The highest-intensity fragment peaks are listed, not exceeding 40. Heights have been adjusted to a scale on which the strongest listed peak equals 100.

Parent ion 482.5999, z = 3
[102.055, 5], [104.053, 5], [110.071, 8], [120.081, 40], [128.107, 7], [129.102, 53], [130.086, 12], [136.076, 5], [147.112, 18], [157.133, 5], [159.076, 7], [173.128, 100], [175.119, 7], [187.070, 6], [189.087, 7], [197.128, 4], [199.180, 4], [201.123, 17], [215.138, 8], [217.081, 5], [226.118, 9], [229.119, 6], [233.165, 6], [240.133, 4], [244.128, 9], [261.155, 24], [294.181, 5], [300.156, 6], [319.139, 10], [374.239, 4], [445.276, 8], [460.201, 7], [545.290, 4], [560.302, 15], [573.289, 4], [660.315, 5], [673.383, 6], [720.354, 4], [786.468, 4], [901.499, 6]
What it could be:
* SISEKDLIDAINK | 99%
Modifications: none | Error: +0.4 ppm | Intensity explained: 71% | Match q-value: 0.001 | From protein: AAA+ ATPase domain-containing protein (PCOR1329_LOCUS42811, A0ABN9TWX9) | Observed mass: 1444.778 Da
Labelled peaks: 102.06: imm E | 129.10: y1-H2O | 130.09: y1-NH3 | 147.11: y1 | 159.08: DA-CO internal | 173.13: a2 | 187.07: DA internal | 189.09: SE-CO internal | 201.12: b2 | 217.08: SE internal | 229.12: DL internal | 244.13: y2-NH3 | 261.16: y2 | 300.16: IDA internal | 374.24: y3 | 445.28: y4 | 460.20: SEKD internal | 545.29: b5 | 560.30: y5 | 660.32: b6 | 673.38: y6 | 786.47: y7 | 901.50: y8

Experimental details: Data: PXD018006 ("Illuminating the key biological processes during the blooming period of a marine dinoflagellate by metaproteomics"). The biological source of the sample is Prorocentrum donghaiense. The sample: material: cells (field phytoplankton); setting: coastal sea, dinoflagellate bloom area; extract: tryptic peptides, high-pH reversed-phase fraction. Cleaved with trypsin. Fragmentation was carried out by HCD, with Q Exactive HF as the instrument.